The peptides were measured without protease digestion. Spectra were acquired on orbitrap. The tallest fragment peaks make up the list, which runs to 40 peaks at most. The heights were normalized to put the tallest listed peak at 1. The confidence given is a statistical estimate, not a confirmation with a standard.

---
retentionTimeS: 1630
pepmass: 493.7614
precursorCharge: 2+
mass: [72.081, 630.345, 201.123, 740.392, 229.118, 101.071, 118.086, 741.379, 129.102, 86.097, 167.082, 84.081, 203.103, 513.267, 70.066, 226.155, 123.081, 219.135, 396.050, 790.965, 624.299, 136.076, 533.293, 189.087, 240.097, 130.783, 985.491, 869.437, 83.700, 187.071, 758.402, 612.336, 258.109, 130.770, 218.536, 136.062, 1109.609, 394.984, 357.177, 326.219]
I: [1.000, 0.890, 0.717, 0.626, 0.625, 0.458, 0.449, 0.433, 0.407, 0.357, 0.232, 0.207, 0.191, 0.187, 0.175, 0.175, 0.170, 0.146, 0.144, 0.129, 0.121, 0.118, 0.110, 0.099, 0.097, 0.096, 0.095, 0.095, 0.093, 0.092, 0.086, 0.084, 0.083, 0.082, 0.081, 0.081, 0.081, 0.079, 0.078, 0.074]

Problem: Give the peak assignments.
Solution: 70.07 [P immonium]; 72.08 [V immonium]; 84.08 [K-NH3 immonium]; 101.07 [Q immonium]; 118.09 [y1]; 201.12 [a2]; 226.16 [int. PK]; 229.12 [b2]; 240.10 [int. EQ-H2O]; 258.11 [int. EQ]; 357.18 [b3]; 513.27 [int. PKGTE]; 533.29 [y5]; 612.34 [y6-H2O]; 630.35 [y6]; 740.39 [b7]; 741.38 [y7-NH3]; 758.40 [y7]; 869.44 [b8]

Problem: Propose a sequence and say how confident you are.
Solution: VEQPKGTEV
Est. probability: 0.99

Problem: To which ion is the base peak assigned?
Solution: The peak at m/z 72.081 comes from V immonium, that is, the immonium ion of valine.

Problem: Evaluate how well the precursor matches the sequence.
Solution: The expected m/z is 493.7613, making the error +0.2 ppm.

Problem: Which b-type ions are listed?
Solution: b2, b3, b7 and b8.